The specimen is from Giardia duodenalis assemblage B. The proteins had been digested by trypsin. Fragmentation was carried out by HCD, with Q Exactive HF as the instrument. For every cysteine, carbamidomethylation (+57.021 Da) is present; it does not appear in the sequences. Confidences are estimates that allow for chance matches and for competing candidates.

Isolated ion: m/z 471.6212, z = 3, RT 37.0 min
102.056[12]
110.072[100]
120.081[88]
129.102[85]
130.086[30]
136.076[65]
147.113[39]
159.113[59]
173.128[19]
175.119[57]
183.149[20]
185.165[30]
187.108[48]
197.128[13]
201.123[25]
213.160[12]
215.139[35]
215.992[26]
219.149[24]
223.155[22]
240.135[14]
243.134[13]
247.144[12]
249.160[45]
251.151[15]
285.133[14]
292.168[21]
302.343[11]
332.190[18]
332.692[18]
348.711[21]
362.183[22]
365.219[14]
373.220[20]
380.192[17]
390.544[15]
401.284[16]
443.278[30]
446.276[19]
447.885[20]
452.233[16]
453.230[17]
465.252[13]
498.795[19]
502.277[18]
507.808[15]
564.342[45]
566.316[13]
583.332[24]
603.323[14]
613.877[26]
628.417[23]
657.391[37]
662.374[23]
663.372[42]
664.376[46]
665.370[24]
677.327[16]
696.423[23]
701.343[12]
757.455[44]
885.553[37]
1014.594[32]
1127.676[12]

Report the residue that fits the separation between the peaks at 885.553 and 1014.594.
A gap of 129.041 fits glutamate (E), residue mass 129.043.

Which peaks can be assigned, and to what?
175.119 y_1
401.284 y_3
628.417 y_5
757.455 y_6
885.553 y_7
443.278 y_7++
1014.594 y_8
1127.676 y_9
564.342 y_9++
613.877 y_10++
657.391 y_11++
187.108 b_2
498.795 y_8-H2O++
159.113 a_2
102.056 imm(E)

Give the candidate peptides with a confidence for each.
{"VSVLEKENLLLR": 0.99}

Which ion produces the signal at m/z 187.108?
The peak at m/z 187.108 is the ion b_2, which here means the first 2 residues (VS), charge 1+.

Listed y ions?
y1, y3, y5, y6, y7, y8, y9, y10 and y11.

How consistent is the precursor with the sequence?
That is an error of +1.3 ppm, since the calculated m/z is 471.6206.